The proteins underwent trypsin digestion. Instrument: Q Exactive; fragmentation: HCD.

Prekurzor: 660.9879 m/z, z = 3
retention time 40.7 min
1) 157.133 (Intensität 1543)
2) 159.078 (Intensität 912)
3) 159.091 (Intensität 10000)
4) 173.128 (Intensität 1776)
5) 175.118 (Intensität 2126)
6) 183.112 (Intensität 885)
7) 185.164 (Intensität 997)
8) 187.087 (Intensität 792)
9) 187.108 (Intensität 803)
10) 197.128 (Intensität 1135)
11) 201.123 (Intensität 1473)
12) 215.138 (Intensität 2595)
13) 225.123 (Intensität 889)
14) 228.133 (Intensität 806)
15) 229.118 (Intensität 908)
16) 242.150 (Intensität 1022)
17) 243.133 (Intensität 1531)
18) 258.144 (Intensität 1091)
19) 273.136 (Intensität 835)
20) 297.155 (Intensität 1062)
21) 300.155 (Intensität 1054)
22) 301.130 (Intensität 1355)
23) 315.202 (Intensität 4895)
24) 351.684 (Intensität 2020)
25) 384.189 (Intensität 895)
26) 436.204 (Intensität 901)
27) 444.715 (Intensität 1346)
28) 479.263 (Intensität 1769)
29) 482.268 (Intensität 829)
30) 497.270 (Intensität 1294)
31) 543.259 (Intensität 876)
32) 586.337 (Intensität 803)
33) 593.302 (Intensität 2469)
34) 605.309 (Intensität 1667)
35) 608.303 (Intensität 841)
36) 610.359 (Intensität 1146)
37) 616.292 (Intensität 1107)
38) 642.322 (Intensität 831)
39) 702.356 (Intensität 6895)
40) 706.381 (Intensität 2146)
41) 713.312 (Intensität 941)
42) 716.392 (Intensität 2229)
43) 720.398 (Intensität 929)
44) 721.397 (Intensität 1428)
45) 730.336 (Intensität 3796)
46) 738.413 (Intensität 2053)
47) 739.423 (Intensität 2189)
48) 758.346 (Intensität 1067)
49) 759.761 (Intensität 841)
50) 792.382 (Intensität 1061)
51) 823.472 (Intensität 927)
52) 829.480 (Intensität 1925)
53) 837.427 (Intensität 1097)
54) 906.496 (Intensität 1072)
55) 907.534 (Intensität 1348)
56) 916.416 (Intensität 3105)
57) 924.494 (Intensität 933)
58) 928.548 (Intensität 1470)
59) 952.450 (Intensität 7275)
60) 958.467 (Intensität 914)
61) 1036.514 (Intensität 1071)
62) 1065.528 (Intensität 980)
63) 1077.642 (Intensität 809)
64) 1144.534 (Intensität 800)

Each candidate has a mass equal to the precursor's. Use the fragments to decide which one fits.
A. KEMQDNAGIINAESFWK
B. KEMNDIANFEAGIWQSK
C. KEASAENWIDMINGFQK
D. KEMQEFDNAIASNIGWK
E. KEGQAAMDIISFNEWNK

It is C, KEASAENWIDMINGFQK. Matched b and y ions: 2 for A, 3 for B, 12 for C, 1 for D and 1 for E.

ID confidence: near certain
Explained peaks:
W immonium 159.09
b2 258.14
y5^2 297.16
y4 479.26
internal ENWI 543.26
y5 593.30
b6 616.29
y6 706.38
b7-NH3 713.31
b7 730.34
y7 837.43
b8 916.42
y8 952.45
y9 1065.53
b10 1144.53
Probably mixed in: SPAQILQWQVLSNTVPAK [z=3] - y3 315.20, b4 384.19, b5 497.27, y7 716.39, b7 738.41, y8 829.48, b8 924.49, y9 928.55